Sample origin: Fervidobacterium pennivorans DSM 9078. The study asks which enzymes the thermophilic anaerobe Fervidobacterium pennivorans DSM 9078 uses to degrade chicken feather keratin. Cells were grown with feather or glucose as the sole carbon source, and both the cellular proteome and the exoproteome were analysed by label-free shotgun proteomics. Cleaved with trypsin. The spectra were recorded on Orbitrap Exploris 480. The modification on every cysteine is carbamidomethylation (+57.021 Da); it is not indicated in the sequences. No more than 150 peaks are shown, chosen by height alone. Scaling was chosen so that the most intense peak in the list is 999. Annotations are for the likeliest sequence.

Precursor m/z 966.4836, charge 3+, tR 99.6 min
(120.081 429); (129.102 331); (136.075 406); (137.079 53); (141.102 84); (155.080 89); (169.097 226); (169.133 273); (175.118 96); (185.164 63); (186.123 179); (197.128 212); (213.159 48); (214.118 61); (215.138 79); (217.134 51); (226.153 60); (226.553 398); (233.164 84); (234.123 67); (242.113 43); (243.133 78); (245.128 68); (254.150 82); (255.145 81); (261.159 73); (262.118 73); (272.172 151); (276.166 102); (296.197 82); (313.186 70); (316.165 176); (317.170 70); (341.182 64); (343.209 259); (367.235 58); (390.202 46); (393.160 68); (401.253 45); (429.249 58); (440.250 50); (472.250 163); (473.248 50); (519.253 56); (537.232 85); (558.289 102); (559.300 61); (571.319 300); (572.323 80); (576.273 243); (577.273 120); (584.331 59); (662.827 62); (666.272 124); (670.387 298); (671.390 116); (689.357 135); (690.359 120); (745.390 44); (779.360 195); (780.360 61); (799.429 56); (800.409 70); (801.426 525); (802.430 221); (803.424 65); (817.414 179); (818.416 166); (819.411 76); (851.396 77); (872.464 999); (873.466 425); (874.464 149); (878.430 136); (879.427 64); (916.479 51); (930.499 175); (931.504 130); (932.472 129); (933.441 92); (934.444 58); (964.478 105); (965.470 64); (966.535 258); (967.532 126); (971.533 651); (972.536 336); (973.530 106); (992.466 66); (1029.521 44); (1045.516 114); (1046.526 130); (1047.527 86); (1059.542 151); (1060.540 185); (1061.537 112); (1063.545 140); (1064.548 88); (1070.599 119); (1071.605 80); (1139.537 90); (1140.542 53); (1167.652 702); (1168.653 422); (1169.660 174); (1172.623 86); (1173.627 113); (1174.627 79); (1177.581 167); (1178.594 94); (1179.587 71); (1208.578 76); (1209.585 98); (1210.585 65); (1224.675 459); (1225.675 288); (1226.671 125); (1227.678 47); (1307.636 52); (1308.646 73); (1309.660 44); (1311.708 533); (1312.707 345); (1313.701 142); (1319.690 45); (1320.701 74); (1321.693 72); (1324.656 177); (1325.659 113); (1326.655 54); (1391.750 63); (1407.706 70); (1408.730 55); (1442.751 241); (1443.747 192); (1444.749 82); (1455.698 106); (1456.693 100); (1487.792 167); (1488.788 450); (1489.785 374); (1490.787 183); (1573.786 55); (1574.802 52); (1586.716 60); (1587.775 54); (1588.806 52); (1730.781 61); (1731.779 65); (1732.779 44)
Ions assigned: 175.118: y(1) +R, 272.172: y(2) +P, 343.209: y(3) +A, 472.250: y(4) +E, 571.319: y(5) +V, 670.387: y(6) +V, 801.426: y(7) +M, 872.464: y(8) +A, 971.533: y(9) +V, 1070.599: y(10) +V, 1167.652: y(11) +P, 584.331: y(11)++, 1224.675: y(12) +G, 1311.708: y(13) +S, 1442.751: y(14) +M, 1573.786: y(15) +M, 186.123: b(2) +GK, 851.396: b(7), 964.478: b(8) +L, 1063.545: b(9) +V, 1177.581: b(10) +N, 1324.656: b(11) +F, 662.827: b(11)++, 1455.698: b(12) +M, 1730.781: b(15) +MSG, 255.145: y(2)-NH3, 169.097: b(2)-NH3, 1046.526: b(9)-NH3, 1307.636: b(11)-NH3, 155.080: int GP, 169.133: int PV-CO, 185.164: int LV-CO, 197.128: int PV, 213.159: int LV, 214.118: int VN, 215.138: int EL-CO, 217.134: int PF-CO, 226.153: int KP, 234.123: int NF-CO, 242.113: int SGP, 243.133: int EL, 245.128: int PF, 254.150: int GPV, 262.118: int NF, 296.197: int PVV, 341.182: int SGPV, 367.235: int PVVA, 393.160: int NFM, 537.232: int PFYE, 666.272: int PFYEE, 779.360: int PFYEEL, 120.081: immonium F, 136.075: immonium Y, 137.079: immonium Y isotope, 572.323: y(5) isotope, 671.390: y(6) isotope, 780.360: int PFYEEL isotope, 802.430: y(7) isotope, 873.466: y(8) isotope, 874.464: y(8) 2nd isotope, 972.536: y(9) isotope, 1047.527: b(9)-NH3 isotope, 1064.548: b(9) isotope, 1071.605: y(10) isotope, 1168.653: y(11) isotope, 1169.660: y(11) 2nd isotope, 1178.594: b(10) isotope, 1179.587: b(10) 2nd isotope, 1225.675: y(12) isotope, 1226.671: y(12) 2nd isotope, 1227.678: y(12) 3rd isotope, 1308.646: b(11)-NH3 isotope, 1309.660: b(11)-NH3 2nd isotope, 1312.707: y(13) isotope, 1313.701: y(13) 2nd isotope, 1325.659: b(11) isotope, 1326.655: b(11) 2nd isotope, 1443.747: y(14) isotope, 1444.749: y(14) 2nd isotope, 1456.693: b(12) isotope, 1731.779: b(15) isotope, 1732.779: b(15) 2nd isotope
Interpretation: GKPFYEELVNFMMSGPVVAMVVEAPR [very high]
Mods: none
Molecular formula: C132H205N31O36S3
Theoretical neutral mass: 2896.4326 Da
Matched intensity: 65%
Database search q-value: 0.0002
Protein: Nucleoside diphosphate kinase (ndk, H9UCK0)
Protein's organism: Fervidobacterium pennivorans
Neutral mass: 2896.429 Da
Order taken from the database: G1-K2, P3-E7
Probably co-isolated: FLEQEGLDLYVVPAFIEIQIGNETR, charge 3, m/z 965.17; its peaks: 261.159: b(2), 276.166: y(2), 390.202: b(3), 519.253: y(4), 576.273: y(5), 689.357: y(6), 817.414: y(7), 930.499: y(8), 1045.516: b(9), 1059.542: y(9), 1172.623: y(10), 1208.578: b(10), 1319.690: y(11), 1487.792: y(13), 1574.802: b(14)